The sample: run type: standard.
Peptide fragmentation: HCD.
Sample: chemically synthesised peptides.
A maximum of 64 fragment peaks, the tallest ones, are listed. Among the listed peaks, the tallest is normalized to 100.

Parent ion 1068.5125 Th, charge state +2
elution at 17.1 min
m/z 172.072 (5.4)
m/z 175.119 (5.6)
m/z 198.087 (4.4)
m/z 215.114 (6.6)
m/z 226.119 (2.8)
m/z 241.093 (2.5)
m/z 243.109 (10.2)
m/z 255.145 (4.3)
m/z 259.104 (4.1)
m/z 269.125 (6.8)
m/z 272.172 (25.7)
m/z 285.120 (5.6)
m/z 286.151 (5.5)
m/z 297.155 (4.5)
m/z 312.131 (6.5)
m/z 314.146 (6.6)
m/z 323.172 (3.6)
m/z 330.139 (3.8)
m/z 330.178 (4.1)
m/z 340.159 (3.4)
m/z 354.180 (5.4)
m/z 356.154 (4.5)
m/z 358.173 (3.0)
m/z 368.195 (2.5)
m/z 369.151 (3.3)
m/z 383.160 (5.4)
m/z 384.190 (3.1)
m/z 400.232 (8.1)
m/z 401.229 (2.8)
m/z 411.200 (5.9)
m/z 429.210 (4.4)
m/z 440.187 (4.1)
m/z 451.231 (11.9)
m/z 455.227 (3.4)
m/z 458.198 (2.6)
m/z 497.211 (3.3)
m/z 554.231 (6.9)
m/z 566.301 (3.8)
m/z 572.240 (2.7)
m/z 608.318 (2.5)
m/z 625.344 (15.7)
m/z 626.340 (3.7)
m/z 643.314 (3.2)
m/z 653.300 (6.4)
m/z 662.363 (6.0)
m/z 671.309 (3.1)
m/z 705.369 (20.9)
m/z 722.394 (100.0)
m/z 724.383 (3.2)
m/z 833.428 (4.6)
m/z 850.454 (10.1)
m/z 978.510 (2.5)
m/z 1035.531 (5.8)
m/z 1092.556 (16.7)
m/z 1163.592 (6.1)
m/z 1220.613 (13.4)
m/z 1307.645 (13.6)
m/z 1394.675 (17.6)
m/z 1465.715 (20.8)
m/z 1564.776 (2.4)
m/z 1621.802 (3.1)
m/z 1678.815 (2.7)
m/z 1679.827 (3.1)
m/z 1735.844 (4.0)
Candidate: GGGAASGGGVASSGAGGQQPPQQPR
Probability correct: 0.99
Modified residues: none
Error: +0.0 ppm
Bonds covered: 21 of 24
Precursor neutral mass: 2135.010 Da
Peaks accounted for:
175.12 → y1
272.17 → y2
400.23 → y3
625.34 → y5
722.39 → y6
850.45 → y7
978.51 → y8
1035.53 → y9
1092.56 → y10
1163.59 → y11
1220.61 → y12
1307.65 → y13
1394.68 → y14
1465.72 → y15
1564.78 → y16
1621.80 → y17
1678.82 → y18
1735.84 → y19
172.07 → b3
243.11 → b4
314.15 → b5
458.20 → b7
572.24 → b9
671.31 → b10
255.15 → y2-NH3
608.32 → y5-NH3
705.37 → y6-NH3
833.43 → y7-NH3
440.19 → b7-H2O
497.21 → b8-H2O
554.23 → b9-H2O
653.30 → b10-H2O
215.11 → a4
286.15 → a5
643.31 → a10
226.12 → int(QP)
259.10 → int(SGGG)
323.17 → int(QPP)
354.18 → int(QQP)
411.20 → int(GQQP)
451.23 → int(QQPP)
1679.83 → y18 iso1